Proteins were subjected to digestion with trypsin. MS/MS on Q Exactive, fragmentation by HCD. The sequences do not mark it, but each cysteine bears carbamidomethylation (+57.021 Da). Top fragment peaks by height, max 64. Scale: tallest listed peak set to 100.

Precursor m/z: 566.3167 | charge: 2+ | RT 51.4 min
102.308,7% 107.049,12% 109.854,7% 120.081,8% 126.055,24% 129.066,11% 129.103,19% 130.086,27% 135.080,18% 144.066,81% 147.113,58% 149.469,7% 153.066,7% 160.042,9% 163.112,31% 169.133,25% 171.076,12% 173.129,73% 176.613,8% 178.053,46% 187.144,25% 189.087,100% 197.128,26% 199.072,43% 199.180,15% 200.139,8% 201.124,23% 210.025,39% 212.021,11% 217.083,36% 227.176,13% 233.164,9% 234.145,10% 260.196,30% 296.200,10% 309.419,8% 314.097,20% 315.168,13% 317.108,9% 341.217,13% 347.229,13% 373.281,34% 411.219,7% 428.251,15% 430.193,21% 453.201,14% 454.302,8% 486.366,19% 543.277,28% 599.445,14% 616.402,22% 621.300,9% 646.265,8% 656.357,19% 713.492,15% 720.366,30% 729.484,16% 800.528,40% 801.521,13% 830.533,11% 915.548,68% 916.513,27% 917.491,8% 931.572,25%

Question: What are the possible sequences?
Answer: DTDSNLLLIK - 0.99

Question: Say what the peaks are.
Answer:
129.10	y1-H2O
130.09	y1-NH3
147.11	y1
189.09	a2
199.07	b2-H2O
217.08	b2
260.20	y2
314.10	b3-H2O
315.17	int. SNL
317.11	int. DSN
341.22	int. NLL
373.28	y3
428.25	int. SNLL
430.19	int. DSNL
454.30	int. NLLL
486.37	y4
599.45	y5
646.27	b6
713.49	y6
800.53	y7
915.55	y8

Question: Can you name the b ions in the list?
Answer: b2 and b6.